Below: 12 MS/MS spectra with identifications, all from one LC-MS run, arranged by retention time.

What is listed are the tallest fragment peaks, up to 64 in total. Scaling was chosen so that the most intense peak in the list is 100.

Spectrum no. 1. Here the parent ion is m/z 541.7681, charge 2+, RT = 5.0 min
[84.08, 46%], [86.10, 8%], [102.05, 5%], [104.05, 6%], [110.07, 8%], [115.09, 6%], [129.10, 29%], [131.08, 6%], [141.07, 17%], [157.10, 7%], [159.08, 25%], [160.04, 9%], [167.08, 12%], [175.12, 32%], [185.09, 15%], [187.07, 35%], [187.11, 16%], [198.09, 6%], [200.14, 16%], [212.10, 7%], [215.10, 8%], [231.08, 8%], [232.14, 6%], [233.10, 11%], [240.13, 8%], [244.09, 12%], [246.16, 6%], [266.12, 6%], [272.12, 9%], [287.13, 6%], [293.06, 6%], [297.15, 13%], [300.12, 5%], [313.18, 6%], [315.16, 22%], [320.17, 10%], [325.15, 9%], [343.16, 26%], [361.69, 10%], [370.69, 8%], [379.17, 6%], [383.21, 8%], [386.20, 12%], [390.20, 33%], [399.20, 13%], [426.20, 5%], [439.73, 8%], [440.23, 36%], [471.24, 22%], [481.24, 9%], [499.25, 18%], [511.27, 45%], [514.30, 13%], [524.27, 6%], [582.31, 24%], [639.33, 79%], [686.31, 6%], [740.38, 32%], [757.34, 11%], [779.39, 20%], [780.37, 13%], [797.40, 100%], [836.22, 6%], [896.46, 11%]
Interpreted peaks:
- 175.12: y1
- 246.16: y2
- 383.21: y3
- 440.23: y4
- 511.27: y5
- 582.31: y6
- 639.33: y7
- 320.17: y7(2+)
- 740.38: y8
- 370.69: y8(2+)
- 797.40: y9
- 399.20: y9(2+)
- 896.46: y10
- 187.07: b2
- 343.16: b4
- 361.69: y8-H2O(2+)
- 779.39: y9-H2O
- 780.37: y9-NH3
- 390.20: y9-H2O(2+)
- 439.73: y10-H2O(2+)
- 325.15: b4-H2O
- 159.08: a2
- 315.16: a4
- 129.10: internal-VG-CO
- 157.10: internal-VG
- 187.11: internal-DV-CO
- 215.10: internal-DV
- 266.12: internal-AGH
- 272.12: internal-DVG
- 287.13: internal-GTGA
- 110.07: immonium H
Top candidate: ADVGTGAAGHAR 99%
Modified residues: none
Mass error: -4.5 ppm
Bond coverage: 10 of 11
Protein's organism: Nitrospira moscoviensis
Residues the ladder does not order: A1-D2

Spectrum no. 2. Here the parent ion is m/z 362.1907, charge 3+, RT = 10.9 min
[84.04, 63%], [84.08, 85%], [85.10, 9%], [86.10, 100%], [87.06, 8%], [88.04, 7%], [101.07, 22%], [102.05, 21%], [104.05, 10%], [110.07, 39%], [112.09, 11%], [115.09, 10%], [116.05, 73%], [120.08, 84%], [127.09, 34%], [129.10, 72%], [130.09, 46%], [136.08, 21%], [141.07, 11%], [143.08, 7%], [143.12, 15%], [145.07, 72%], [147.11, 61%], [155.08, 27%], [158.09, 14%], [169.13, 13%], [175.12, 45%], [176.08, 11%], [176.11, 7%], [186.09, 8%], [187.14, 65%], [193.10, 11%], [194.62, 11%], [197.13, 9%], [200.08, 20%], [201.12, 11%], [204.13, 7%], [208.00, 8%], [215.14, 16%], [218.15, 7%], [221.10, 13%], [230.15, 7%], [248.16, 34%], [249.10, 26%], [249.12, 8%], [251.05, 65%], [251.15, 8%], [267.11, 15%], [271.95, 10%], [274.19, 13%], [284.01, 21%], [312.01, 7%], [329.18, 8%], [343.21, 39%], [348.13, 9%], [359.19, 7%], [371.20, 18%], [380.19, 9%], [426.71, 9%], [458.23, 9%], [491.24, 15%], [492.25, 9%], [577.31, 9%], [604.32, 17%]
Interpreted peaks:
- 147.11: y1
- 248.16: y2
- 491.24: y4
- 604.32: y5
- 371.20: y6(2+)
- 492.25: y8(2+)
- 215.14: b2
- 129.10: y1-H2O
- 130.09: y1-NH3
- 230.15: y2-H2O
- 359.19: y3-H2O
- 426.71: y7-H2O(2+)
- 197.13: b2-H2O
- 187.14: a2
- 380.19: internal-LEH
- 84.04: immonium E-H2O
- 84.08: immonium K-NH3
- 86.10: immonium L/I
- 87.06: immonium N
- 102.05: immonium E
- 110.07: immonium H
Top candidate: TLEHLNETK 99%
Modified residues: none
Mass error: -5.3 ppm
Bond coverage: 7 of 8
Protein's organism: Nitrospira moscoviensis
Residues the ladder does not order: N6-E7

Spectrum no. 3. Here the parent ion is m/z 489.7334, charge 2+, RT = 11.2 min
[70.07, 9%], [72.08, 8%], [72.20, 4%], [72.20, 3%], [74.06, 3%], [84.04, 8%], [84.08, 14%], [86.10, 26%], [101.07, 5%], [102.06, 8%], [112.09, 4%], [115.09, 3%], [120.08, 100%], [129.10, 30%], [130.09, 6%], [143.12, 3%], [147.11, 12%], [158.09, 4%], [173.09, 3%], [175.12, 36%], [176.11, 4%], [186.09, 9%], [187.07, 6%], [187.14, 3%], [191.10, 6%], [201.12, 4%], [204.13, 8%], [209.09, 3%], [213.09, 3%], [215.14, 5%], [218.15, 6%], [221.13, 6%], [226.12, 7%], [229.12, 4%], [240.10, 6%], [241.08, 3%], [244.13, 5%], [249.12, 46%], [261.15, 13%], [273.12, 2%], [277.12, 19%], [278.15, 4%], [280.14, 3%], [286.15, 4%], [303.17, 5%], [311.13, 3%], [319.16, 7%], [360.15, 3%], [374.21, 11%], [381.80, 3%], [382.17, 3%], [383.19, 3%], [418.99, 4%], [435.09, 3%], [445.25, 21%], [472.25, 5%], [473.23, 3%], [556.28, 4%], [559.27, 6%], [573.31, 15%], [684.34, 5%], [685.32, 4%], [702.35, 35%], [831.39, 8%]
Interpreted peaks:
- 175.12: y1
- 303.17: y2
- 374.21: y3
- 445.25: y4
- 573.31: y5
- 702.35: y6
- 831.39: y7
- 277.12: b2
- 158.09: y1-NH3
- 286.15: y2-NH3
- 556.28: y5-NH3
- 684.34: y6-H2O
- 685.32: y6-NH3
- 249.12: a2
- 84.04: immonium E-H2O
- 101.07: immonium Q
- 102.06: immonium E
- 112.09: immonium R-NH3
- 120.08: immonium F
Top candidate: FEEQAAQR 99%
Modified residues: none
Mass error: -4.5 ppm
Bond coverage: 7 of 7
Protein's organism: Nitrospira moscoviensis
Residues the ladder does not order: none

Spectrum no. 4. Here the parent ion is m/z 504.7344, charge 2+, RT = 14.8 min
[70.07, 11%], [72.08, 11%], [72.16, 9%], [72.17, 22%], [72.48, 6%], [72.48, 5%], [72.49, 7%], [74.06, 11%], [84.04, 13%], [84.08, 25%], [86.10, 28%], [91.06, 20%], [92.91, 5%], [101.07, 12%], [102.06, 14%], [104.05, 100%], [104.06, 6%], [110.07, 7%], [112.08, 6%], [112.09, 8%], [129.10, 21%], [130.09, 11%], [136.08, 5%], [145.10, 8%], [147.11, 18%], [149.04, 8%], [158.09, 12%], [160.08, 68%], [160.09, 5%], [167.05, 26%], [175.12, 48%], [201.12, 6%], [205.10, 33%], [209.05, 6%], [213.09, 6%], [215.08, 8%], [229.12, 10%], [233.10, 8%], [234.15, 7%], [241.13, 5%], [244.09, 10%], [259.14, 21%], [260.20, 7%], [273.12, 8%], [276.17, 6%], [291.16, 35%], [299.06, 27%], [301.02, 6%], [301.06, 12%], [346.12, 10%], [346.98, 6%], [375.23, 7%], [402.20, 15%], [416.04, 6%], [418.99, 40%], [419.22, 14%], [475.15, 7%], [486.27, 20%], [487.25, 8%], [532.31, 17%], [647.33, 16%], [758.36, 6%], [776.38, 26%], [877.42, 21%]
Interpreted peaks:
- 147.11: y1
- 234.15: y2
- 291.16: y3
- 419.22: y4
- 532.31: y5
- 647.33: y6
- 776.38: y7
- 877.42: y8
- 233.10: b2
- 129.10: y1-H2O
- 130.09: y1-NH3
- 402.20: y4-NH3
- 758.36: y7-H2O
- 215.08: b2-H2O
- 205.10: a2
- 273.12: internal-QGS
- 346.12: internal-TED
- 74.06: immonium T
- 84.04: immonium E-H2O
- 84.08: immonium K-NH3
- 86.10: immonium L/I
- 101.07: immonium Q
- 102.06: immonium E
- 104.05: immonium M
Top candidate: MTEDLQGSK 99%
Modified residues: none
Mass error: -5.1 ppm
Bond coverage: 8 of 8
Protein's organism: Nitrospira moscoviensis
Residues the ladder does not order: none

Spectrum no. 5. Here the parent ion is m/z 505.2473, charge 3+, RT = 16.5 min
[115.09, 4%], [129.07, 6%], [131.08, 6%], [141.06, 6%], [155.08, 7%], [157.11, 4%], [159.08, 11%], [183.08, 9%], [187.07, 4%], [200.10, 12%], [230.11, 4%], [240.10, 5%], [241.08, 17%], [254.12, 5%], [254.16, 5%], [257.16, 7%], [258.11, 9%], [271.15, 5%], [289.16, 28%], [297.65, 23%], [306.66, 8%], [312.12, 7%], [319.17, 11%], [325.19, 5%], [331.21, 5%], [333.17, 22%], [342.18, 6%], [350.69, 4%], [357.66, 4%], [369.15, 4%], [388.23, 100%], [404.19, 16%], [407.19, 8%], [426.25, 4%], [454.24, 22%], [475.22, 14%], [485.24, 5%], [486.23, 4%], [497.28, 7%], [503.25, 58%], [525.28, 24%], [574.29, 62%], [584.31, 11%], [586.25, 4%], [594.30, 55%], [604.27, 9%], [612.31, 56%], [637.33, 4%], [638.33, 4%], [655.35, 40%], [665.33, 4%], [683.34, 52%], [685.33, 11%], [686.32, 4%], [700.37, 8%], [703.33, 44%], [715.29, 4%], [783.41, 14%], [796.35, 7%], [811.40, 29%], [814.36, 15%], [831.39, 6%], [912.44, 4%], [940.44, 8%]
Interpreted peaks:
- 331.21: y3
- 388.23: y4
- 503.25: y5
- 574.29: y6
- 703.33: y7
- 831.39: y8
- 254.16: b2
- 325.19: b3
- 454.24: b4
- 525.28: b5
- 612.31: b6
- 306.66: b6(2+)
- 683.34: b7
- 342.18: b7(2+)
- 811.40: b8
- 940.44: b9
- 257.16: y2-NH3
- 485.24: y5-H2O
- 486.23: y5-NH3
- 685.33: y7-H2O
- 814.36: y8-NH3
- 407.19: y8-H2O(2+)
- 594.30: b6-H2O
- 297.65: b6-H2O(2+)
- 665.33: b7-H2O
- 333.17: b7-H2O(2+)
- 426.25: a4
- 497.28: a5
- 584.31: a6
- 655.35: a7
- 783.41: a8
- 912.44: a9
- 131.08: internal-AS-CO
- 141.06: internal-AS-H2O
- 159.08: internal-AS
- 187.07: internal-AD
- 200.10: internal-AQ
- 230.11: internal-ASA
- 240.10: internal-QE-H2O
- 258.11: internal-QE
- 271.15: internal-GGR
Top candidate: RPAEASAQEADGGRV 99%
Modified residues: none
Mass error: -5.3 ppm
Bond coverage: 11 of 14
Protein's organism: Nitrospira moscoviensis
Residues the ladder does not order: R1-P2, G13-V15

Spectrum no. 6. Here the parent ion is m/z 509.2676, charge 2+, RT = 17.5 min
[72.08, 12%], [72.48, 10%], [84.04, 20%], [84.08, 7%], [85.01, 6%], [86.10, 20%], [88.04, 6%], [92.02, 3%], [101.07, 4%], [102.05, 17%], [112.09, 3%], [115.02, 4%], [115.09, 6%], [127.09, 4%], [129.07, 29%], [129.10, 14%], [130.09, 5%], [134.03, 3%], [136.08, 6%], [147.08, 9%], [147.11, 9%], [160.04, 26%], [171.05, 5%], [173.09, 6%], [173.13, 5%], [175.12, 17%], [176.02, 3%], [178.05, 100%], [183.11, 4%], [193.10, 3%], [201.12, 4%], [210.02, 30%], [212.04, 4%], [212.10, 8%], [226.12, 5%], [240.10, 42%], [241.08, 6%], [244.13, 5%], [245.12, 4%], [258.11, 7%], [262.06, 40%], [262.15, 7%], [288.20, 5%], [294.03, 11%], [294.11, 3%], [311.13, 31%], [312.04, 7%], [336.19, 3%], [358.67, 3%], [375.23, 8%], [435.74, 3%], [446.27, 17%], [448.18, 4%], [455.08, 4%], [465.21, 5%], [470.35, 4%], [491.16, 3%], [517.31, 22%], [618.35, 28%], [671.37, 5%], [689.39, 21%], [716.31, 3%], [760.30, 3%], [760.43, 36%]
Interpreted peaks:
- 175.12: y1
- 262.15: y2
- 375.23: y3
- 446.27: y4
- 517.31: y5
- 618.35: y6
- 689.39: y7
- 760.43: y8
- 258.11: b2
- 245.12: y2-NH3
- 671.37: y7-H2O
- 336.19: y7-H2O(2+)
- 435.74: y9-H2O(2+)
- 240.10: b2-H2O
- 241.08: b2-NH3
- 311.13: b3-H2O
- 102.05: a1
- 226.12: internal-AAT-H2O
- 244.13: internal-AAT
- 84.04: immonium E-H2O
- 86.10: immonium L/I
- 101.07: immonium Q
- 112.09: immonium R-NH3
Top candidate: EQAATAALSR 99%
Modified residues: none
Mass error: -4.3 ppm
Bond coverage: 8 of 9
Protein's organism: Nitrospira moscoviensis
Residues the ladder does not order: E1-Q2

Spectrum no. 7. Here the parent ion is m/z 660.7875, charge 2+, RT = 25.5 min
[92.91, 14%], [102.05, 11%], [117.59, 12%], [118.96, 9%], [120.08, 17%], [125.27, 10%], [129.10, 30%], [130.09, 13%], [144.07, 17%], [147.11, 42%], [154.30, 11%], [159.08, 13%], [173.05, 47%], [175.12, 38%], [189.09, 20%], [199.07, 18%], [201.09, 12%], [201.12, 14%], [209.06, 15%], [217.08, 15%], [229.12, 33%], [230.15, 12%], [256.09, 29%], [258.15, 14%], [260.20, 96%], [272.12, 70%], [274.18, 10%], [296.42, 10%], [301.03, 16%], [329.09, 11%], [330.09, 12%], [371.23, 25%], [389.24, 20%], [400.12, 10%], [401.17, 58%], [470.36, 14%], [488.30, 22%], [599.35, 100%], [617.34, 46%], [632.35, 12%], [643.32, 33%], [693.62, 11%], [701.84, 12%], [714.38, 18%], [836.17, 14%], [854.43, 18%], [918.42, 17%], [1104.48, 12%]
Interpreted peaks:
- 175.12: y1
- 274.18: y2
- 599.35: y5
- 714.38: y6
- 918.42: y8
- 1104.48: y10
- 217.08: b2
- 854.43: y8-CH4SO
- 199.07: b2-H2O
- 256.09: b3-H2O
- 189.09: a2
- 102.05: immonium E
Top candidate: DTGEGM[Oxidation]DPEVVR 99%
Modified residues: oxidation on M6
Mass error: -4.5 ppm
Bond coverage: 6 of 11
Protein's organism: Nitrospira moscoviensis
Residues the ladder does not order: D1-T2, G3-E4, G5-M6, P8-V10

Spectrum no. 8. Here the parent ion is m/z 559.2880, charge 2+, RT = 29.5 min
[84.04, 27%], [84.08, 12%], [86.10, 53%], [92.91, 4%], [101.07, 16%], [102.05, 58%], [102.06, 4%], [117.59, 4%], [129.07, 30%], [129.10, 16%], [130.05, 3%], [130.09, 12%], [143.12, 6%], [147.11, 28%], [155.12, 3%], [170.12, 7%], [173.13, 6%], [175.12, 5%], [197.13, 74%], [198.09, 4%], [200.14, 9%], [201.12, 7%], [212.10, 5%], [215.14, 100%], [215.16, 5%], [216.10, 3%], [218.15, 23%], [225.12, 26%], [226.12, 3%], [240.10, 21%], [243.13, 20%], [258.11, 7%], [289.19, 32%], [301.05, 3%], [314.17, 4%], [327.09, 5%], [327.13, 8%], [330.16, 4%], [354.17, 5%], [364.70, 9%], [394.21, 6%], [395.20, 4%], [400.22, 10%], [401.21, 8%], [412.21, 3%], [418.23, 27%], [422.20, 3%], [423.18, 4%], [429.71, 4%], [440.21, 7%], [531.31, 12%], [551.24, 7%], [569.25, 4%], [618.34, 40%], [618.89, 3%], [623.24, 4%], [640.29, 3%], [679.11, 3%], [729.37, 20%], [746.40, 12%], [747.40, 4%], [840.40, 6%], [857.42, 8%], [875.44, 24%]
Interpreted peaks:
- 147.11: y1
- 218.15: y2
- 289.19: y3
- 418.23: y4
- 531.31: y5
- 618.34: y6
- 746.40: y7
- 875.44: y8
- 243.13: b2
- 129.10: y1-H2O
- 130.09: y1-NH3
- 200.14: y2-H2O
- 201.12: y2-NH3
- 400.22: y4-H2O
- 401.21: y4-NH3
- 729.37: y7-NH3
- 364.70: y7-H2O(2+)
- 429.71: y8-NH3(2+)
- 225.12: b2-H2O
- 354.17: b3-H2O
- 569.25: b5-H2O
- 102.05: a1
- 215.14: a2
- 198.09: internal-QS-H2O
- 216.10: internal-QS
- 240.10: internal-EQ-H2O
- 258.11: internal-EQ
- 314.17: internal-IEA
- 330.16: internal-SIE
- 84.04: immonium E-H2O
- 84.08: immonium K-NH3
- 86.10: immonium L/I
- 101.07: immonium Q
- 226.12: b2-H2O+i
Top candidate: EIEQSIEAAK 99%
Modified residues: none
Mass error: -4.3 ppm
Bond coverage: 8 of 9
Protein's organism: Nitrospira moscoviensis
Residues the ladder does not order: E1-I2

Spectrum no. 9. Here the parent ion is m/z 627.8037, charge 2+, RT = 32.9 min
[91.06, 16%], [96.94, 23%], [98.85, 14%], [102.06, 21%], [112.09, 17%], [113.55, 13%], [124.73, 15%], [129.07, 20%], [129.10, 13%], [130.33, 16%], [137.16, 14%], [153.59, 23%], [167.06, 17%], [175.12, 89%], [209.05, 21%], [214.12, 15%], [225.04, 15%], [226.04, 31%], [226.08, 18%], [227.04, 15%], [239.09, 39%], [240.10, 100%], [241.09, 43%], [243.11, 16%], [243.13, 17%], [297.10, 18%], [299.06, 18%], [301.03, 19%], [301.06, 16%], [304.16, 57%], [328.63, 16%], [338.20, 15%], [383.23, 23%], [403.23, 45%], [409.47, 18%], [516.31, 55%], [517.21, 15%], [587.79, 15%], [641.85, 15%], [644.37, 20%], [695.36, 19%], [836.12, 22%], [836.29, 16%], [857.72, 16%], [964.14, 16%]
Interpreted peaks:
- 175.12: y1
- 304.16: y2
- 403.23: y3
- 516.31: y4
- 644.37: y5
- 240.10: b2
- 102.06: immonium E
- 112.09: immonium R-NH3
Top candidate: [Gln->pyro-Glu]-QQENQQLVER 99%
Modified residues: cyclisation to pyroglutamate on the N-terminus
Mass error: -5.7 ppm
Bond coverage: 6 of 9
Protein's organism: Nitrospira moscoviensis
Residues the ladder does not order: Q1-Q2, E3-Q5

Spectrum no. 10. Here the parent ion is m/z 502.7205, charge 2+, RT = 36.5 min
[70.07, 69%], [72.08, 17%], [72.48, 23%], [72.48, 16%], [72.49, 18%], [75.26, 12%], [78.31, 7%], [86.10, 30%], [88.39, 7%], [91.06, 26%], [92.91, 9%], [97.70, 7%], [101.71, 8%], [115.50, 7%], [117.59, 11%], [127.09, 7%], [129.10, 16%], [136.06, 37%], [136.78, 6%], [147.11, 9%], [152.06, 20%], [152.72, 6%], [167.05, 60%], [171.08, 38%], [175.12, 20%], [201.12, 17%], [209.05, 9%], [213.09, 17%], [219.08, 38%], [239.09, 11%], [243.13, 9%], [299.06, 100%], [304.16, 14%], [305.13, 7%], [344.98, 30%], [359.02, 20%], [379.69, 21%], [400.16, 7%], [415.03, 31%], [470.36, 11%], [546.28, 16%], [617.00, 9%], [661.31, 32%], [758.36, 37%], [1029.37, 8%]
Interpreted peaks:
- 175.12: y1
- 304.16: y2
- 546.28: y4
- 661.31: y5
- 758.36: y6
- 379.69: y6(2+)
- 219.08: a2
- 70.07: immonium P
- 86.10: immonium L/I
Top candidate: DMPDIEER 98%
Modified residues: none
Mass error: -1.6 ppm
Bond coverage: 5 of 7
Protein's organism: Nitrospira moscoviensis
Residues the ladder does not order: D1-M2, I5-E6

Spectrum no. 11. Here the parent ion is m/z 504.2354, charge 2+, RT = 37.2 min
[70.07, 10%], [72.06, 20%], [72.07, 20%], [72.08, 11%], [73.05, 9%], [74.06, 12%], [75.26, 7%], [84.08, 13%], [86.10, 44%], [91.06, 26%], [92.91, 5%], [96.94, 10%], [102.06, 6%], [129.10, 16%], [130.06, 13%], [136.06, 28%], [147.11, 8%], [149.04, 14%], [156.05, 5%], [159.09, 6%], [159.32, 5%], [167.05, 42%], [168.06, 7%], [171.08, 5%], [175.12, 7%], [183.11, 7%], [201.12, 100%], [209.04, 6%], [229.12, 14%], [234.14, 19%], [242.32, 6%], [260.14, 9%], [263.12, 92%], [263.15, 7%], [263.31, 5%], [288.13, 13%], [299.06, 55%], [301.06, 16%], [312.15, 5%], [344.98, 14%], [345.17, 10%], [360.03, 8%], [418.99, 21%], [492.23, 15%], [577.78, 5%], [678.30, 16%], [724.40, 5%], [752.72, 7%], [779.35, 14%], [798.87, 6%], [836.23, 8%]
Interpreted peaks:
- 147.11: y1
- 234.14: y2
- 492.23: y4
- 678.30: y5
- 779.35: y6
- 229.12: b2
- 129.10: y1-H2O
- 345.17: y3-H2O
- 312.15: b3-H2O
- 201.12: a2
- 74.06: immonium T
- 84.08: immonium K-NH3
- 86.10: immonium L/I
- 102.06: immonium E
- 159.09: immonium W
Top candidate: DLTWEESK 99%
Modified residues: none
Mass error: -4.5 ppm
Bond coverage: 5 of 7
Protein's organism: Nitrospira moscoviensis
Residues the ladder does not order: D1-L2

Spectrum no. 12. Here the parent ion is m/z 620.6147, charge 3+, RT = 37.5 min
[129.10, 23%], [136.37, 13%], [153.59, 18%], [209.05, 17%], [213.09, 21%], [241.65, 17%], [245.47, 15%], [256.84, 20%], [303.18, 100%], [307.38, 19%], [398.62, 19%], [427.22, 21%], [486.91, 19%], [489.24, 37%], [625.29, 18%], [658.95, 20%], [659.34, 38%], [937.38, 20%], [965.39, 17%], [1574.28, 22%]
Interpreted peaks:
- 303.18: y2
- 489.24: y4
- 659.34: y6
- 213.09: b2
- 427.22: b4
Top candidate: PDTLNTNDQSDGLADQR 90%
Modified residues: none
Mass error: -3.8 ppm
Bond coverage: 5 of 16
Protein's organism: Nitrospira moscoviensis
Residues the ladder does not order: P1-D2, T3-L4, N5-D11, G12-L13, A14-D15, Q16-R17

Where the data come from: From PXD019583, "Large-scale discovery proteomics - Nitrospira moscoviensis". Organism(s): Nitrospira moscoviensis. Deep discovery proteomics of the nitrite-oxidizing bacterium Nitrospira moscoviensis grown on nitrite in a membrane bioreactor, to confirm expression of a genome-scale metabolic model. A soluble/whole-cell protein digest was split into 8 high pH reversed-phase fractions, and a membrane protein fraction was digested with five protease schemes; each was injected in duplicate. Conditions of this sample: run type: fraction series; strain: M-1; genome: NZ_CP011801.1; material: cells; medium: NOB mineral salts medium with nitrite; setting: membrane bioreactor, steady state; extract: soluble protein fraction, high pH reversed-phase fractionated; fraction: high pH fraction 1. The enzyme used for digestion was trypsin. Acquired on Q Exactive.